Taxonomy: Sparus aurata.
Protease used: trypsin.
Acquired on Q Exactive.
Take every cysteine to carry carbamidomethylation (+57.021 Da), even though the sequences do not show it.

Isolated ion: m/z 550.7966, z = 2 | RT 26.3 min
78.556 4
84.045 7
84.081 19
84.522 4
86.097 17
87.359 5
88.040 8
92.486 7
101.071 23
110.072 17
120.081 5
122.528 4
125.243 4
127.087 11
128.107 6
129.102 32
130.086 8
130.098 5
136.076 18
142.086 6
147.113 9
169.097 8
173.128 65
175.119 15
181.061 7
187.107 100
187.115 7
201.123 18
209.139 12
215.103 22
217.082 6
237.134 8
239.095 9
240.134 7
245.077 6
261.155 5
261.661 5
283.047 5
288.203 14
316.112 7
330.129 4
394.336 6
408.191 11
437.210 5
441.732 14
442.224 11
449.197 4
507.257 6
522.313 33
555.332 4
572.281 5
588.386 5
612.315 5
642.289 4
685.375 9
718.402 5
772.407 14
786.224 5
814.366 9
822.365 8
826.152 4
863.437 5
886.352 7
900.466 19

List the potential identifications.
TVQSYPHLR (confidence 0.99)

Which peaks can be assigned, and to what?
[(84.045, "Imm-Q-NH3"), (86.097, "Imm-L/I"), (101.071, "Imm-Q"), (110.072, "Imm-H"), (136.076, "Imm-Y"), (173.128, "a2"), (175.119, "y1"), (201.123, "b2"), (261.661, "y4(2+)"), (288.203, "y2"), (441.732, "y7-H2O(2+)"), (442.224, "y7-NH3(2+)"), (522.313, "y4"), (685.375, "y5"), (772.407, "y6"), (900.466, "y7")]

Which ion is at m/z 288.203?
The peak at m/z 288.203 belongs to y2, i.e. the last 2 residues (LR), charge 1+.

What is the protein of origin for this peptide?
Sterol-4-alpha-carboxylate 3-dehydrogenase, decarboxylating (NSDHL, A0A671VV79), residues 334 to 342.